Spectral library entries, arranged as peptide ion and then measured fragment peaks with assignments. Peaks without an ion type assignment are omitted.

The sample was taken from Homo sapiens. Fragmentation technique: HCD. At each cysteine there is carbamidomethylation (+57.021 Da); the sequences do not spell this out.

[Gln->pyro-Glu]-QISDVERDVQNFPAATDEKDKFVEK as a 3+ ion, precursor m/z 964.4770
101.071 = 12 <Imm-Q>
120.081 = 100 <Imm-F>
129.102 = 27 <y1-H2O>
130.086 = 13 <y1-NH3>
141.102 = 9 <internal PA-CO>
147.113 = 23 <y1>
169.097 = 12 <internal PA>
240.134 = 18 <internal PAA>
243.108 = 13 <internal QN>
258.144 = 22 <y2-H2O>
276.156 = 27 <y2>
375.223 = 13 <y3>
427.183 = 18 <b4>
498.256 = 9 <a5>
511.782 = 16 <y8^2+>
513.247 = 10 <b9^2+>
522.299 = 11 <y4>
526.250 = 15 <b5>
577.277 = 10 <b10^2+>
619.815 = 9 <y10^2+>
634.299 = 28 <b11^2+>
650.388 = 22 <y5>
655.337 = 12 <y11^2+>
707.833 = 47 <b12^2+>
730.375 = 10 <y13-H2O^2+>
739.380 = 86 <y13^2+>
765.419 = 14 <y6>
812.913 = 18 <y14^2+>
893.516 = 12 <y7>
926.422 = 32 <b8>
958.481 = 37 <parent-H2O^3+>
1022.551 = 11 <y8>
1025.491 = 52 <b9>
1121.522 = 13 <b20^2+>
1137.575 = 18 <y9>
1153.550 = 50 <b10>
1238.626 = 29 <y10>
1250.590 = 10 <b22-NH3^2+>
1267.592 = 87 <b11>
1308.643 = 18 <b23^2+>
1373.171 = 12 <b24^2+>
1380.705 = 20 <y12>
1386.667 = 23 <a12>
1414.661 = 89 <b12>
1459.746 = 9 <y13-H2O>
1460.756 = 10 <y13-H2O isotope>
1477.754 = 98 <y13>
Confidence in the match: confident

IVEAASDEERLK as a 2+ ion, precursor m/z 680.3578
129.102 = 17 <y1-H2O>
130.086 = 7 <y1-NH3>
147.112 = 9 <y1>
185.165 = 94 <a2>
201.086 = 5 <internal EA>
213.159 = 72 <b2>
229.118 = 6 <internal VE>
300.153 = 4 <internal VEA>
342.202 = 25 <b3>
371.192 = 8 <internal VEAA>
413.241 = 6 <b4>
416.298 = 6 <y3>
474.239 = 8 <y8^2+>
484.272 = 5 <b5>
509.762 = 23 <y9^2+>
545.338 = 6 <y4>
565.277 = 34 <y10-H2O^2+>
574.285 = 39 <y10^2+>
623.817 = 26 <y11^2+>
671.348 = 7 <parent-H2O^2+>
674.385 = 24 <y5>
789.408 = 23 <y6>
876.442 = 57 <y7>
947.481 = 62 <y8>
1018.516 = 68 <y9>
1129.547 = 23 <y10-H2O>
1147.560 = 100 <y10>
Confidence in the match: confident

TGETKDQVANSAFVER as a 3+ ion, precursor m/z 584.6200
131.082 = 18 <a2>
141.066 = 11 <b2-H2O>
158.093 = 11 <y1-NH3>
159.077 = 51 <b2>
175.119 = 100 <y1>
371.157 = 12 <b4-H2O>
403.234 = 17 <y3>
488.250 = 33 <y9-NH3^2+>
550.302 = 67 <y4>
621.335 = 45 <y5>
708.371 = 48 <y6>
742.342 = 11 <b7-H2O>
760.356 = 35 <b7>
805.390 = 21 <y7-NH3>
822.413 = 67 <y7>
876.430 = 22 <y8-NH3>
893.443 = 43 <y8>
992.502 = 11 <y9>
Confidence in the match: confident